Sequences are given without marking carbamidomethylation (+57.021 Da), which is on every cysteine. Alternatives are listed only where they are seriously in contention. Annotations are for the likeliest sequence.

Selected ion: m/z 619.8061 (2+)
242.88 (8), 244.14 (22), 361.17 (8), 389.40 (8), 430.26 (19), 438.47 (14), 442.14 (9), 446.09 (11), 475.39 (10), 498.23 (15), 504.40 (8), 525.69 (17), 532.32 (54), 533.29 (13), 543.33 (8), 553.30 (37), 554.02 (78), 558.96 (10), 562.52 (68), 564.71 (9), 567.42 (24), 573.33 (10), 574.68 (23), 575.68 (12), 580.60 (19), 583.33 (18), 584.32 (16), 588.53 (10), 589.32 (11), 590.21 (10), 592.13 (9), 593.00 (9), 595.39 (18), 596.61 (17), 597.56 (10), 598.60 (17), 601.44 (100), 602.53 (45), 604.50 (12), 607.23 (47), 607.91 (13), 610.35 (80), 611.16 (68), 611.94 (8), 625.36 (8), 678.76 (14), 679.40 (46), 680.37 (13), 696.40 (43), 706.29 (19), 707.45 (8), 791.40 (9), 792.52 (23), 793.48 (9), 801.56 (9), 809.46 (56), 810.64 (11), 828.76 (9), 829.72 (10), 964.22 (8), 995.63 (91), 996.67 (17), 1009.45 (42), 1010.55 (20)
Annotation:
m/z 244.14: b_2
m/z 430.26: b_3
m/z 438.47: y_3
m/z 543.33: b_4
m/z 562.52: y_8²⁺
m/z 567.42: y_4
m/z 610.35: precursor-H2O²⁺
m/z 679.40: y_5-NH3
m/z 680.37: y_5-NH3 isotope
m/z 696.40: y_5
m/z 792.52: y_6-NH3
m/z 793.48: y_6-NH3 isotope
m/z 809.46: y_6
m/z 810.64: y_6 isotope
m/z 995.63: y_7
m/z 996.67: y_7 isotope
First choice: DQWLEEYKK
Chance of being right: 99%
PTMs: none | Precursor mass error: -0.2 ppm | Share of listed intensity explained: 36% | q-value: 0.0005 | Protein match: Ubiquitin carboxyl-terminal hydrolase 6 (UBP6, P43593) | Protein positions: 406-414 | Measured neutral mass: 1237.598 Da | Residues the ladder does not order: Y7-K9

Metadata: Organism: Saccharomyces cerevisiae. Sample details: material: mother cells; treatment: alpha-factor synchronization; time: one cell cycle after G1 release; fraction: fraction 4. The proteins were cleaved with trypsin. Instrument = LTQ Orbitrap. Fragment m/z values are accurate only to about 0.5.